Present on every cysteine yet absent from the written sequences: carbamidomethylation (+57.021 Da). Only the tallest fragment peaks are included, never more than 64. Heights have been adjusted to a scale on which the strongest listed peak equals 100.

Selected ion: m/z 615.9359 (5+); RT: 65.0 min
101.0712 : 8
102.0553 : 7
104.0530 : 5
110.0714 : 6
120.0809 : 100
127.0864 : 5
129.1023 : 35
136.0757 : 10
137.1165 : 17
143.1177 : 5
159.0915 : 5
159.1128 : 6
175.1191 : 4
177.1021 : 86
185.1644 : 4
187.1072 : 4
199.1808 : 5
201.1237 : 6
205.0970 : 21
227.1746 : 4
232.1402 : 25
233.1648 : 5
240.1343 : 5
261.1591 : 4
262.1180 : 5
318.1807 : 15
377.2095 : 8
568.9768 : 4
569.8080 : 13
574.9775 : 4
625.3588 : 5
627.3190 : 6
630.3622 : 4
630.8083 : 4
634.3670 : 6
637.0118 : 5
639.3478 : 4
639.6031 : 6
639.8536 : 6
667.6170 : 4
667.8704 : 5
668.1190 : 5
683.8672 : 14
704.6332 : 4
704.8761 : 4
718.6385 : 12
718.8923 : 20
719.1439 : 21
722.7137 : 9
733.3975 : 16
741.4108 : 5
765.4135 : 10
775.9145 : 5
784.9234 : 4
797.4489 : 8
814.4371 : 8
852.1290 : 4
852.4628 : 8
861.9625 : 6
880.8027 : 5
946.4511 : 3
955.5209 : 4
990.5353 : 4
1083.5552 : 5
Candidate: GFGFILFKDAASVEKVLDQKEHRLDGR (confidence 99%)
Mods: none
Molecular formula: C139H219N39O40
Precursor error: +4.2 ppm
Explained intensity: 65%
Organism: Homo sapiens
Residues the ladder does not order: G1-F2, F4-I5, D9-A10, S12-V13, Q19-E21, H22-D25
Fragment ions:
101.0712 : 8 [imm. Q]
102.0553 : 7 [imm. E]
104.0530 : 5 [?]
110.0714 : 6 [imm. H]
120.0809 : 100 [imm. F]
127.0864 : 5 [?]
129.1023 : 35 [?]
136.0757 : 10 [?]
137.1165 : 17 [?]
143.1177 : 5 [?]
159.0915 : 5 [?]
159.1128 : 6 [internal SV-CO]
175.1191 : 4 [y1+]
177.1021 : 86 [a2+]
185.1644 : 4 [?]
187.1072 : 4 [internal SV]
199.1808 : 5 [internal IL-CO]
201.1237 : 6 [?]
205.0970 : 21 [b2+]
227.1746 : 4 [internal IL]
232.1402 : 25 [y2+]
233.1648 : 5 [internal FI-CO]
240.1343 : 5 [?]
261.1591 : 4 [internal FI]
262.1180 : 5 [b3+]
318.1807 : 15 [internal GFI]
377.2095 : 8 [y6++]
568.9768 : 4 [?]
569.8080 : 13 [y9++]
574.9775 : 4 [y14+++]
625.3588 : 5 [?]
627.3190 : 6 [y10++]
630.3622 : 4 [?]
630.8083 : 4 [?]
634.3670 : 6 [?]
637.0118 : 5 [y16+++]
639.3478 : 4 [?]
639.6031 : 6 [?]
639.8536 : 6 [?]
667.6170 : 4 [?]
667.8704 : 5 [?]
668.1190 : 5 [?]
683.8672 : 14 [y11++]
704.6332 : 4 [?]
704.8761 : 4 [?]
718.6385 : 12 [?]
718.8923 : 20 [?]
719.1439 : 21 [?]
722.7137 : 9 [y19+++]
733.3975 : 16 [y12++]
741.4108 : 5 [?]
765.4135 : 10 [y20+++]
775.9145 : 5 [?]
784.9234 : 4 [?]
797.4489 : 8 [y13++]
814.4371 : 8 [y21+++]
852.1290 : 4 [y22+++]
852.4628 : 8 [y22+++ isotope]
861.9625 : 6 [y14++]
880.8027 : 5 [?]
946.4511 : 3 [?]
955.5209 : 4 [?]
990.5353 : 4 [y17++]
1083.5552 : 5 [y19++]

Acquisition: This sample is of Homo sapiens origin. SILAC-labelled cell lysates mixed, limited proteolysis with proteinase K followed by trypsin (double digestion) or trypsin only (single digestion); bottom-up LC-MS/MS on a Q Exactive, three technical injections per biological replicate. The sample: strain: MCF-7; material: cell lysate; method: SILAC, Q Exactive; silac pair: MCF-7 vs MCF-7 control. The peptides come from proteins digested with trypsin. Precursors were fragmented using HCD.